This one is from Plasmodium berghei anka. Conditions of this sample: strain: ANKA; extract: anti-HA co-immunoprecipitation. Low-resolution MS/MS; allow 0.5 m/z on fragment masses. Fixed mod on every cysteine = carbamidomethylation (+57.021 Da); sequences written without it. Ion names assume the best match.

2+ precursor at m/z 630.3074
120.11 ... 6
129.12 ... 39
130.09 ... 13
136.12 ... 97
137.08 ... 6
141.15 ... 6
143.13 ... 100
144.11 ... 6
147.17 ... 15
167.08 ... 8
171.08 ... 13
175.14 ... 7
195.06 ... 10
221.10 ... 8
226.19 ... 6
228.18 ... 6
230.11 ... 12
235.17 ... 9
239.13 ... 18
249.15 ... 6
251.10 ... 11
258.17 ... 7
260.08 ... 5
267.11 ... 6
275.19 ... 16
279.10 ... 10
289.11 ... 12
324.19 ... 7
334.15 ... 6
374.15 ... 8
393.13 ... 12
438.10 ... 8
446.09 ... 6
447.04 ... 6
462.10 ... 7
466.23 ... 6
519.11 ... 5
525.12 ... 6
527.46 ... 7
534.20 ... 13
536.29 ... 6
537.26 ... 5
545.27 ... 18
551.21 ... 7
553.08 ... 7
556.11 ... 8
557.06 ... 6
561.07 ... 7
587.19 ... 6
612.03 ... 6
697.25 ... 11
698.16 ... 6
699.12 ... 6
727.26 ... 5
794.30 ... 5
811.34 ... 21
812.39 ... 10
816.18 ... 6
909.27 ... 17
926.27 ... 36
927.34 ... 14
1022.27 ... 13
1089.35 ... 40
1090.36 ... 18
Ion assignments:
147.17 y1 +K
275.19 y2 +K
374.15 y3 +V
534.20 y4 +C
697.25 y5 +Y
811.34 y6 +N
926.27 y7 +D
1089.35 y8 +Y
171.08 b2 +GI
334.15 b3 +Y
129.12 y1-H2O
258.17 y2-NH3
794.30 y6-NH3
909.27 y7-NH3
143.13 a2
545.27 y8++ or b5-H2O
136.12 imm Y
698.16 y5 iso1
812.39 y6 iso1
927.34 y7 iso1
1090.36 y8 iso1
Top hit: GIYDNYCVKK
Certainty: secure, 99%
Modified residues: only the fixed ones; Calculated mass: 1258.6016 Da; Matched intensity: 61%; Bond coverage: 8 of 9; Precursor neutral mass: 1258.600 Da; Residues the ladder does not order: G1-I2